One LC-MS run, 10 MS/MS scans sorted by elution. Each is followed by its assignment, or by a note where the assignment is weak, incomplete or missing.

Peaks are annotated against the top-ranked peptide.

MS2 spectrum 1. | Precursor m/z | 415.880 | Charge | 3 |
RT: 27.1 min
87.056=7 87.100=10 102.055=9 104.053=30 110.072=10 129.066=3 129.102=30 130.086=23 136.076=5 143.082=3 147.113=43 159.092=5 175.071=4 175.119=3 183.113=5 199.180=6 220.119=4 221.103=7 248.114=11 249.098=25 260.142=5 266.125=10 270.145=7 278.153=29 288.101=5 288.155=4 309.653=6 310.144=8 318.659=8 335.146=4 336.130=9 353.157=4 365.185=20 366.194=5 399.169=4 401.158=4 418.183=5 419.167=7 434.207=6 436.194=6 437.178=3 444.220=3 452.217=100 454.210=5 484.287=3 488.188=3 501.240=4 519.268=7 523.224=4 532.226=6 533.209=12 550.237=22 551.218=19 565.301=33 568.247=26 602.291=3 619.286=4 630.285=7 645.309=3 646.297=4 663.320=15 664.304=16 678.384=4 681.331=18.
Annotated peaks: 87.056 -> Imm-N, 104.053 -> Imm-M, 110.072 -> Imm-H, 129.102 -> y1-H2O, 130.086 -> y1-NH3, 147.113 -> y1, 175.071 -> internal SS, 248.114 -> b2-H2O, 249.098 -> b2-NH3, 260.142 -> y2-H2O, 266.125 -> b2, 270.145 -> internal ISS-H2O, 278.153 -> y2, 288.155 -> internal ISS, 335.146 -> b3-H2O, 336.130 -> b3-NH3, 353.157 -> b3, 365.185 -> y3, 434.207 -> y4-H2O, 436.194 -> b4-H2O, 437.178 -> b4-NH3, 452.217 -> y4, 550.237 -> b5-H2O, 551.218 -> b5-NH3, 565.301 -> y5, 568.247 -> b5, 663.320 -> b6-H2O, 664.304 -> b6-NH3, 678.384 -> y6, 681.331 -> b6
What it could be: {"QHSTNLISSMK": "favoured"}

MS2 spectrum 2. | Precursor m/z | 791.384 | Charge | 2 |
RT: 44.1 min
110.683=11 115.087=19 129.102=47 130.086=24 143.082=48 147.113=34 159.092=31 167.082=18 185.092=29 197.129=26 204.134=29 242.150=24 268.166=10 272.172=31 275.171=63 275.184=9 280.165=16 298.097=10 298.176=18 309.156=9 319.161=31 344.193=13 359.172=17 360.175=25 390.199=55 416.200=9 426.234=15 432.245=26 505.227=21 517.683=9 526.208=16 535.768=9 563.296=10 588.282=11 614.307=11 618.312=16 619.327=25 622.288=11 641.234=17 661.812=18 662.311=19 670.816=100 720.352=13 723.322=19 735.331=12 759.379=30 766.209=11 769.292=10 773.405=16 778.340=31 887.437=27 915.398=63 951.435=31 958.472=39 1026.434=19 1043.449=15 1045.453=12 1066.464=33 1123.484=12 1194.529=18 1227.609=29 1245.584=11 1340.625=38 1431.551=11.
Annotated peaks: 115.087 -> a2, 129.102 -> y1-H2O, 130.086 -> y1-NH3, 143.082 -> b2, 147.113 -> y1, 167.082 -> internal PS-H2O, 185.092 -> internal PS, 197.129 -> internal VP, 242.150 -> b3, 268.166 -> internal AVP, 275.171 -> y3, 280.165 -> internal PSI-H2O, 298.097 -> internal HC[Carbamidomethyl], 298.176 -> internal PSI, 390.199 -> y4, 426.234 -> b5, 505.227 -> y5, 526.208 -> internal HC[Carbamidomethyl]LD, 563.296 -> internal PSIQH, 588.282 -> b11-NH3++, 618.312 -> y6, 622.288 -> y11++, 661.812 -> y12-H2O++, 662.311 -> y12-H2O++ isotope, 670.816 -> y12++, 720.352 -> y13++, 723.322 -> internal PSIQHC[Carbamidomethyl], 778.340 -> y7, 915.398 -> y8, 1026.434 -> y9-NH3, 1043.449 -> y9, 1340.625 -> y12
What it could be: {"AAVPSIQHC[Carbamidomethyl]LDN[Deamidated]GAK": "secure"}

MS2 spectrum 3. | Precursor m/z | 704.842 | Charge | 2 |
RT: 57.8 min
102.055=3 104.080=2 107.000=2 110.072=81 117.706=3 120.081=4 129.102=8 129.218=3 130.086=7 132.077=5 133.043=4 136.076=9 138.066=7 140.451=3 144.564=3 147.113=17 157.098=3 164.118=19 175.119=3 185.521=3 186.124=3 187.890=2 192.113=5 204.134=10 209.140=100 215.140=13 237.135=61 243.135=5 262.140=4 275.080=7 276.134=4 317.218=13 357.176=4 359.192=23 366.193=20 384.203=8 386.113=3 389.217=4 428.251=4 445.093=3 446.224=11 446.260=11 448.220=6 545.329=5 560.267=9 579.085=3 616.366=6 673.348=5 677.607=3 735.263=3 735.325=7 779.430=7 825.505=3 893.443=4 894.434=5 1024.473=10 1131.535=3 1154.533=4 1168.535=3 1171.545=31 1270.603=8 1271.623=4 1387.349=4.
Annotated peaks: 110.072 -> Imm-H, 120.081 -> Imm-F, 129.102 -> y1-H2O, 130.086 -> y1-NH3, 136.076 -> Imm-Y, 147.113 -> y1, 209.140 -> a2, 237.135 -> b2, 262.140 -> y2, 359.192 -> y3, 366.193 -> b3-H2O, 384.203 -> b3, 446.224 -> y4, 448.220 -> internal GYLN, 560.267 -> y5, 673.348 -> y6, 735.325 -> b6, 893.443 -> y8, 1024.473 -> y9, 1171.545 -> y10, 1270.603 -> y11
What it could be: {"HVFMGYLNSPDK isolated at M+1": "secure"}

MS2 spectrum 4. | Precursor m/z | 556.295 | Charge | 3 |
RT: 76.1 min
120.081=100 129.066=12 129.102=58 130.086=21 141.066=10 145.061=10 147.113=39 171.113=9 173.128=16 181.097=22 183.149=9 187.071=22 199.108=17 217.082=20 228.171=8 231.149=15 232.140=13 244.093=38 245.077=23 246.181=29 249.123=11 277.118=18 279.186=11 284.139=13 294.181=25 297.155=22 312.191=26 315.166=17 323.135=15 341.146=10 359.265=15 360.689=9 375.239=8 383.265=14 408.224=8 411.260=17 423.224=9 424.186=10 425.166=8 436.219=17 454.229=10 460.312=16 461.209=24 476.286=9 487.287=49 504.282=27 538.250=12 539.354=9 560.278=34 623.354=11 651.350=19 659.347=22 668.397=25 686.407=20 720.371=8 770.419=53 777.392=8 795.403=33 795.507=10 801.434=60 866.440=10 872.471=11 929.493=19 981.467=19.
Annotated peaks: 120.081 -> Imm-F, 129.066 -> internal GA, 129.102 -> y1-H2O, 130.086 -> y1-NH3, 145.061 -> internal SG, 147.113 -> y1, 171.113 -> internal PT-CO, 181.097 -> internal PT-H2O, 187.071 -> internal AD, 199.108 -> internal PT, 217.082 -> internal DE-CO, 228.171 -> b2, 244.093 -> internal GAD, 245.077 -> internal DE, 246.181 -> y2, 249.123 -> internal FE-CO, 277.118 -> internal FE, 279.186 -> y5++, 294.181 -> internal PTL-H2O, 312.191 -> internal PTL, 359.265 -> y3, 360.689 -> b6-H2O++, 375.239 -> b3, 411.260 -> internal PTLV, 424.186 -> internal FEF, 460.312 -> y4, 476.286 -> a4, 504.282 -> b4, 539.354 -> y5-H2O, 623.354 -> a5, 651.350 -> b5, 668.397 -> y6-H2O, 686.407 -> y6, 720.371 -> b6-H2O, 777.392 -> b7-H2O, 795.403 -> b7, 801.434 -> y7, 866.440 -> b8, 872.471 -> y8, 929.493 -> y9, 981.467 -> b9
What it could be: {"KVFEFSGADEPTLVK": "secure"}

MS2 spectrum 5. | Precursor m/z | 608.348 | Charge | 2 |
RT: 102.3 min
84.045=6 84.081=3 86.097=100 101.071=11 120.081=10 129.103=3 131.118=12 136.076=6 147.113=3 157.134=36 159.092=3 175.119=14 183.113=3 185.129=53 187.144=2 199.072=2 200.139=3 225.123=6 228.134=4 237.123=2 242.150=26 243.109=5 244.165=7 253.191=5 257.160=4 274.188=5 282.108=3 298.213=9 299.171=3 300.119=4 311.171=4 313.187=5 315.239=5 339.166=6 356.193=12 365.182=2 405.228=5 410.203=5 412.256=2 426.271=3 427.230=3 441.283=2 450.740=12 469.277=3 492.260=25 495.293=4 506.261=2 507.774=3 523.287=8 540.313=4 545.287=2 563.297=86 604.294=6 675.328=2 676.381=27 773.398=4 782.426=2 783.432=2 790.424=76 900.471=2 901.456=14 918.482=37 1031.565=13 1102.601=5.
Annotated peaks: 84.045 -> Imm-Q-NH3, 86.097 -> Imm-L/I, 101.071 -> Imm-Q, 157.134 -> a2, 175.119 -> y1, 185.129 -> b2, 200.139 -> internal NI-CO, 228.134 -> internal NI, 242.150 -> internal LQ, 243.109 -> internal QN, 257.160 -> y2-NH3, 274.188 -> y2, 298.213 -> b3, 299.171 -> internal NIA, 313.187 -> internal ALQ, 356.193 -> internal LQN, 405.228 -> y3, 426.271 -> b4, 427.230 -> internal ALQN, 450.740 -> y8-H2O++, 469.277 -> internal LQNI, 492.260 -> y4, 507.774 -> y9-NH3++, 523.287 -> b5-NH3, 540.313 -> b5, 545.287 -> y5-H2O, 563.297 -> y5, 676.381 -> y6, 773.398 -> y7-NH3, 790.424 -> y7, 900.471 -> y8-H2O, 901.456 -> y8-NH3, 918.482 -> y8, 1031.565 -> y9, 1102.601 -> y10
What it could be: {"LALQNIASMVR": "secure"}

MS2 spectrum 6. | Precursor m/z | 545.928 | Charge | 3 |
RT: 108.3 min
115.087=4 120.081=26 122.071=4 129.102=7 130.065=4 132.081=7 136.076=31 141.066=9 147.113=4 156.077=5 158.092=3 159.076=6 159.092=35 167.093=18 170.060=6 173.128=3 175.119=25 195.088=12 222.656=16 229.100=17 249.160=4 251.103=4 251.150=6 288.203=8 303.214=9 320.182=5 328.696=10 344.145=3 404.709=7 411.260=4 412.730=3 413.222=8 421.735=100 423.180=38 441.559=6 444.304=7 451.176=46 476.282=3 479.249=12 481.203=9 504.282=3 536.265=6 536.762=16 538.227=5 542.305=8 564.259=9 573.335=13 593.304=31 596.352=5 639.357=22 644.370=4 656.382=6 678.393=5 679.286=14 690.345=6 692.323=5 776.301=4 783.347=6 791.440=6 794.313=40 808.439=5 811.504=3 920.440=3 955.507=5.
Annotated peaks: 158.092 -> y1-NH3, 159.092 -> Imm-W, 167.093 -> internal GH-CO, 175.119 -> y1, 195.088 -> internal GH, 222.656 -> y3++, 229.100 -> a2, 251.150 -> internal HL, 288.203 -> y2, 320.182 -> y5-NH3++, 328.696 -> y5++, 344.145 -> internal LDD, 412.730 -> y6-H2O++, 413.222 -> y6-NH3++, 421.735 -> y6++, 423.180 -> a4, 441.559 -> y10+++, 444.304 -> y3, 451.176 -> b4, 479.249 -> y7++, 481.203 -> internal HLDD, 536.265 -> a5, 536.762 -> y8++, 542.305 -> y4-NH3, 564.259 -> b5, 593.304 -> y9++, 639.357 -> y5-NH3, 656.382 -> y5, 679.286 -> b6, 690.345 -> y11++, 776.301 -> b7-H2O, 794.313 -> b7
What it could be: {"C[Pyro-carbamidomethyl]LGHLDDWPDRLR": "favoured"}

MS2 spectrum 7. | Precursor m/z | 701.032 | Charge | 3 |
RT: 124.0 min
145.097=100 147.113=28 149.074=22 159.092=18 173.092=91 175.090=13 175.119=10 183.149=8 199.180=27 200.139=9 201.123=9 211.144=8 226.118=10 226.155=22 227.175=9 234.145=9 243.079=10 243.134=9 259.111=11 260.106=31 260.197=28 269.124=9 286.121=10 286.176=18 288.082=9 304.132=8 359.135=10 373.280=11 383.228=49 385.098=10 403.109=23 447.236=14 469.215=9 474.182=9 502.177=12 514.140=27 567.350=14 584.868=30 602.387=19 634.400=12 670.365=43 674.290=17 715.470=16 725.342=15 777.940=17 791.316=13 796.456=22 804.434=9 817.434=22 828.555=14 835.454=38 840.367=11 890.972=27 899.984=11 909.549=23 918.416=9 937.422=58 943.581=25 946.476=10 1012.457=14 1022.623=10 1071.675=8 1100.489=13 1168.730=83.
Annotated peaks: 145.097 -> a2, 147.113 -> y1, 173.092 -> b2, 199.180 -> internal IL-CO, 226.155 -> internal PK, 227.175 -> internal IL, 260.106 -> internal MQ, 260.197 -> y2, 286.121 -> b3-H2O, 288.082 -> internal N[Deamidated]GD, 304.132 -> b3, 373.280 -> y3, 403.109 -> internal N[Deamidated]GDD, 567.350 -> internal PKDIL, 584.868 -> y10++, 602.387 -> y5, 634.400 -> y11++, 715.470 -> y6, 777.940 -> y14++, 828.555 -> y7, 835.454 -> y15++, 890.972 -> y16-NH3++, 943.581 -> y8, 1071.675 -> y9, 1168.730 -> y10
What it could be: {"TAMQN[Deamidated]GDDVPKDILTQIIK": "secure"}

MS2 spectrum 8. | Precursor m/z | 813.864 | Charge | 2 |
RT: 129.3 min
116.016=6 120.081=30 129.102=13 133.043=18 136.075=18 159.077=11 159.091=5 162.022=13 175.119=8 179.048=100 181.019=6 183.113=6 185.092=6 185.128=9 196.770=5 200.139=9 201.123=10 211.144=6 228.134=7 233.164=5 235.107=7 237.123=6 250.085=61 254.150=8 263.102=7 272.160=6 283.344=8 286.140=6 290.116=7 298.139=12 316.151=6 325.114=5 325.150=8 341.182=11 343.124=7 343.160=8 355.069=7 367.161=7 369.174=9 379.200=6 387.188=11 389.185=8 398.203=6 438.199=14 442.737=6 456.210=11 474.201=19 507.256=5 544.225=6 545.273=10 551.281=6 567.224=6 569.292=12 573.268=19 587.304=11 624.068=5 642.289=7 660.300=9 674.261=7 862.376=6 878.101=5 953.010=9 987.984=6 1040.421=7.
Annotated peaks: 133.043 -> Imm-C(cam), 159.077 -> b2, 179.048 -> y1, 250.085 -> y2, 254.150 -> b3-H2O, 272.160 -> b3, 290.116 -> internal SAM, 298.139 -> internal LDS-H2O, 316.151 -> internal LDS, 343.160 -> internal PSSA, 369.174 -> b4-H2O, 387.188 -> b4, 389.185 -> internal SAMV, 456.210 -> b5-H2O, 474.201 -> internal PSSAM, 567.224 -> y5, 569.292 -> b6-H2O, 573.268 -> internal PSSAMV, 587.304 -> b6, 1040.421 -> y10
What it could be: {"SALDSLPSSAMVSMAC[Carbamidomethyl]": "probable"}

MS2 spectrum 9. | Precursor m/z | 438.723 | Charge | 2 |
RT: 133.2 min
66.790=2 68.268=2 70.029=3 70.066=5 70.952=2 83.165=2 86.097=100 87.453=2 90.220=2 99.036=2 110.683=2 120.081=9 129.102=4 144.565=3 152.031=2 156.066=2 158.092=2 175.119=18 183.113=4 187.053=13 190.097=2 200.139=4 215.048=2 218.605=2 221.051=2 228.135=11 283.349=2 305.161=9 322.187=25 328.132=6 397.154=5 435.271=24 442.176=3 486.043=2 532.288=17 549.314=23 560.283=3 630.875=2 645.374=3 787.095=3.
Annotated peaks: 86.097 -> Imm-L/I, 120.081 -> Imm-F, 158.092 -> y1-NH3, 175.119 -> y1, 187.053 -> a2, 200.139 -> internal LN-CO, 215.048 -> b2, 228.135 -> internal LN, 305.161 -> y2-NH3, 322.187 -> y2, 328.132 -> b3, 435.271 -> y3, 442.176 -> b4, 532.288 -> y4-NH3, 549.314 -> y4, 645.374 -> y5-NH3
What it could be: {"C[Pyro-carbamidomethyl]ALNIFR": "favoured"}

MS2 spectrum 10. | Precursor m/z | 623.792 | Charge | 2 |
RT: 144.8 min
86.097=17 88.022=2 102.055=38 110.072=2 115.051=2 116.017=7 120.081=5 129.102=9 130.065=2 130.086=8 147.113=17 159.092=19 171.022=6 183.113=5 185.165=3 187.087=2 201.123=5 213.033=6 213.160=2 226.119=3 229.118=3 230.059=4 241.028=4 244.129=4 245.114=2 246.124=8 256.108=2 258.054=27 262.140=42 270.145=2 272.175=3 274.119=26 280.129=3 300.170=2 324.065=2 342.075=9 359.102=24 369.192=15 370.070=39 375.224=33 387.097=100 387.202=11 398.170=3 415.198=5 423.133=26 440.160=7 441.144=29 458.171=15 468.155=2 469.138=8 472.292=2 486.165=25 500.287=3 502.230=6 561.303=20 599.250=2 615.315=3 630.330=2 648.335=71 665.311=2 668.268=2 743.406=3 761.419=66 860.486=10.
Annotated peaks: 86.097 -> Imm-L/I, 102.055 -> Imm-E, 116.017 -> a1, 129.102 -> y1-H2O, 130.086 -> y1-NH3, 147.113 -> y1, 159.092 -> Imm-W, 183.113 -> internal IS-H2O, 185.165 -> internal VI-CO, 201.123 -> internal IS, 213.160 -> internal VI, 229.118 -> internal EV, 230.059 -> a2, 241.028 -> b2-NH3, 244.129 -> y2-H2O, 245.114 -> y2-NH3, 246.124 -> internal SW-CO, 256.108 -> internal SW-H2O, 258.054 -> b2, 262.140 -> y2, 272.175 -> internal WL-CO, 274.119 -> internal SW, 300.170 -> internal WL, 359.102 -> a3, 369.192 -> internal ISW-H2O, 370.070 -> b3-NH3, 375.224 -> y3, 387.097 -> b3, 387.202 -> internal ISW, 415.198 -> internal WLD, 458.171 -> a4, 468.155 -> b4-H2O, 469.138 -> b4-NH3, 486.165 -> b4, 500.287 -> internal ISWL, 502.230 -> internal SWLD, 561.303 -> y4, 599.250 -> b5, 630.330 -> y5-H2O, 648.335 -> y5, 668.268 -> b6-H2O, 743.406 -> y6-H2O, 761.419 -> y6, 860.486 -> y7
What it could be: {"C[Pyro-carbamidomethyl]NEVISWLDK": "favoured"}

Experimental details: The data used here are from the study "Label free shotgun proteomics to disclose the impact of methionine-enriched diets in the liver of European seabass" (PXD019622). Sampled organism(s): Dicentrarchus labrax. Liver protein extracted in urea/thiourea/CHAPS, 2-D cleanup, SP3 preparation, Trypsin/LysC digestion; nanoLC on 50 cm C18 EASY-Spray column coupled to Q Exactive, positive DDA top-10 HCD; TOP3 precursor-intensity label-free quantification. Experimental condition: material: liver; time: 85 days of feeding. Digest: trypsin. Measurements were performed with Q Exactive as the instrument.